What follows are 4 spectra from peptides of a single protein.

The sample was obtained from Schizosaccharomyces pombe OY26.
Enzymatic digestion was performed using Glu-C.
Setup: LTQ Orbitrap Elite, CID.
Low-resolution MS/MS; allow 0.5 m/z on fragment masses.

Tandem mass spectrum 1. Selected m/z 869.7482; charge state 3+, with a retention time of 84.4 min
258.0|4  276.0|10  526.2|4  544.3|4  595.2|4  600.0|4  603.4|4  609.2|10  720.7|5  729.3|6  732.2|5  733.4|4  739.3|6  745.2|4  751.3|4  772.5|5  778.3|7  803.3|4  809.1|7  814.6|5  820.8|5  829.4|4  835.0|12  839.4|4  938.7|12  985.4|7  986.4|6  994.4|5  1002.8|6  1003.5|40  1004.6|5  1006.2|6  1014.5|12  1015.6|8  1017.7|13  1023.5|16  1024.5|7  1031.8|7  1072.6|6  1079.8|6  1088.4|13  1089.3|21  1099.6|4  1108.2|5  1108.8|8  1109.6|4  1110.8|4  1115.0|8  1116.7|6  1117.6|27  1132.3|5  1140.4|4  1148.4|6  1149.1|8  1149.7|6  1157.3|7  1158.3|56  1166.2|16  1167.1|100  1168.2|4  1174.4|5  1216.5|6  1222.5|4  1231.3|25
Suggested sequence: LFTSIGNAAQNVSTAEDREGNGVQE
Probability correct: 0.99
Could also be: none found
Fragment matches:
* 276.0 = y2
* 544.3 = b5-H2O
* 603.4 = y6
* 609.2 = b12++
* 732.2 = y7
* 938.7 = b18++
* 1003.5 = y9 or b10
* 1014.5 = y20-H2O++
* 1023.5 = y20++
* 1088.4 = b21++
* 1099.6 = b11-H2O
* 1117.6 = b11

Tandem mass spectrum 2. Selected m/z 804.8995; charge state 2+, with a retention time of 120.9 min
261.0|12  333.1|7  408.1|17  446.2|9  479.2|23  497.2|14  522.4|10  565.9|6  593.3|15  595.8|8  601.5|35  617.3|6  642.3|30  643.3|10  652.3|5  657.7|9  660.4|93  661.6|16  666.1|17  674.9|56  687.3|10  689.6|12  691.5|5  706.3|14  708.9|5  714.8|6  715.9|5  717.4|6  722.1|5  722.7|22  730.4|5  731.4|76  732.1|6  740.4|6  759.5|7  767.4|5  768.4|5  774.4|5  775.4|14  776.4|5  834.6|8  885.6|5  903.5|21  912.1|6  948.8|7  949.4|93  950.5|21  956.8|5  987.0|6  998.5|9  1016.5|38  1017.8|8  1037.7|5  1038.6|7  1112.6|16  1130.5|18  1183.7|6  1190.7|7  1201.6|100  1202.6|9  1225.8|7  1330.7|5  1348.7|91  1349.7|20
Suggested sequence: SAPQLYDQINAFIE
Probability correct: 0.99
Could also be: none found
Fragment matches:
* 261.0 = y2
* 408.1 = y3
* 479.2 = y4 or b5-H2O
* 497.2 = b5
* 593.3 = y5
* 642.3 = b6-H2O
* 660.4 = b6
* 661.6 = b6 iso1
* 706.3 = y6
* 775.4 = b7
* 776.4 = b7 iso1
* 834.6 = y7
* 903.5 = b8
* 949.4 = y8
* 950.5 = y8 iso1
* 998.5 = b9-H2O
* 1016.5 = b9
* 1112.6 = y9 or b10-H2O
* 1130.5 = b10
* 1183.7 = b11-H2O
* 1201.6 = b11
* 1202.6 = b11 iso1
* 1330.7 = b12-H2O
* 1348.7 = b12
* 1349.7 = b12 iso1

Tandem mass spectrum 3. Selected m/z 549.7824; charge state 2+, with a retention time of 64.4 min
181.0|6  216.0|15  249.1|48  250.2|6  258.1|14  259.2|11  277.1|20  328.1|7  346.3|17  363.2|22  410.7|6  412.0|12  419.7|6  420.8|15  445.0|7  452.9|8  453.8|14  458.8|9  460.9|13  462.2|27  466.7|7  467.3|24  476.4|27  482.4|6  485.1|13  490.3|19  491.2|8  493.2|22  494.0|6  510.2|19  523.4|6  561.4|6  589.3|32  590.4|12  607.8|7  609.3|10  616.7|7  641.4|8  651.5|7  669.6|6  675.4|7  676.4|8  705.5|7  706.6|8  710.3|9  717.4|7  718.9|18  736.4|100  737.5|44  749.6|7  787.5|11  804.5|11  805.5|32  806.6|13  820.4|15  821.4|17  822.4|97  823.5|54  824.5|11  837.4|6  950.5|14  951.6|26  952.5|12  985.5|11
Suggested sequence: LYGRVFSQE
Probability correct: 0.99
Could also be: none found
Fragment matches:
* 249.1 = a2
* 258.1 = y2-H2O
* 277.1 = b2
* 363.2 = y3
* 476.4 = b8++
* 490.3 = b4
* 491.2 = b4 iso1
* 493.2 = y4-NH3 or y8++
* 510.2 = y4
* 561.4 = a5
* 589.3 = b5
* 590.4 = b5 iso1
* 609.3 = y5
* 736.4 = b6
* 737.5 = b6 iso1
* 805.5 = b7-H2O
* 806.6 = b7-H2O iso1
* 822.4 = y7
* 951.6 = b8
* 952.5 = b8 iso1
* 985.5 = y8

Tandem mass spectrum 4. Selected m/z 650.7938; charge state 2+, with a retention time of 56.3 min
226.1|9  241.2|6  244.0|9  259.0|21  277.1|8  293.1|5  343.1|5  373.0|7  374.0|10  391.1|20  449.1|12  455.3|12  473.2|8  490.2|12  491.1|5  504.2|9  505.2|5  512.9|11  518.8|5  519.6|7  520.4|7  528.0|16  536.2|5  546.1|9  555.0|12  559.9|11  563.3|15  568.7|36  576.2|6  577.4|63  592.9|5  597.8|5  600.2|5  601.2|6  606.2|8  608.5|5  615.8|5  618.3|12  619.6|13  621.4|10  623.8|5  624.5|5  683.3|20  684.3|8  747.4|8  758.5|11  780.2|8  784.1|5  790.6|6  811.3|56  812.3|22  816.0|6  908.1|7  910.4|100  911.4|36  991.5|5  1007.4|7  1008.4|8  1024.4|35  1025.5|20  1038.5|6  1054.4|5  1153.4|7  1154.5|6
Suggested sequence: YERSFQVNEE
Probability correct: 0.99
Could also be: none found
Fragment matches:
* 259.0 = y2-H2O
* 277.1 = y2
* 293.1 = b2
* 374.0 = y3-NH3
* 391.1 = y3
* 449.1 = b3
* 473.2 = y4-NH3
* 490.2 = y4
* 491.1 = y4 iso1
* 512.9 = b8++
* 536.2 = b4
* 577.4 = b9++
* 600.2 = y5-H2O
* 601.2 = y5-NH3
* 618.3 = y5
* 683.3 = b5
* 684.3 = b5 iso1
* 747.4 = y6-H2O
* 811.3 = b6
* 812.3 = b6 iso1
* 910.4 = b7
* 911.4 = b7 iso1
* 991.5 = y8-NH3
* 1007.4 = b8-NH3
* 1008.4 = y8
* 1024.4 = b8
* 1025.5 = b8 iso1
* 1153.4 = b9
* 1154.5 = b9 iso1

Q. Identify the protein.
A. Zinc finger chaperone zpr1 (zpr1, O13724).

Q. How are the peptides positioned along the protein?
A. LFTSIGNAAQNVSTAEDREGNGVQE (9-33), SAPQLYDQINAFIE (152-165), LYGRVFSQE (365-373), YERSFQVNEE (432-441).

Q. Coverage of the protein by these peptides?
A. 13% of the protein: 58 of 459 residues.